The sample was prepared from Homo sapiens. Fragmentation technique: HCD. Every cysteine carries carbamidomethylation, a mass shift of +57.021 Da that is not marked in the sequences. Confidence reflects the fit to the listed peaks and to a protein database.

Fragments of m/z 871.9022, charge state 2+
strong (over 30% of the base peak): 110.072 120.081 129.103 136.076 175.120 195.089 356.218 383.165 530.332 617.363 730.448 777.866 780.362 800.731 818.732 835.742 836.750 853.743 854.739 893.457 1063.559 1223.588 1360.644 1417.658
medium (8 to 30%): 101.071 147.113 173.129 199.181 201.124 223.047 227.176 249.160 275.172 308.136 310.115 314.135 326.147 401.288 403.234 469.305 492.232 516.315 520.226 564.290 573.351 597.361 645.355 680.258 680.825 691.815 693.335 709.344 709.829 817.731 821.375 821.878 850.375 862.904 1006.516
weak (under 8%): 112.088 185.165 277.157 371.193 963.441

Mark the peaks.
y_1 at 175.12, y_5 at 564.29, y_6 at 693.34, y_7 at 780.36, y_8 at 893.46, y_9 at 1006.52, y_10 at 1063.56, y_11 at 1223.59, y_12 at 1360.64, y_12++ at 680.83, y_13 at 1417.66, y_13++ at 709.34, y_14++ at 777.87, y_15++ at 821.38, b_3 at 326.15, b_4 at 383.17, b_5 at 520.23, b_6 at 680.26, b_8 at 850.38, b_9 at 963.44, b_3-H2O at 308.14, a_5 at 492.23, precursor-H2O++ at 862.90, LS-CO internal at 173.13, HG internal at 195.09, LL-CO internal at 199.18, LS internal at 201.12, LL internal at 227.18, H immonium at 110.07, R-NH3 immonium at 112.09, F immonium at 120.08, y_15++ iso1 at 821.88

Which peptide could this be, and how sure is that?
TSHGHCGLLSENGAFR, 99%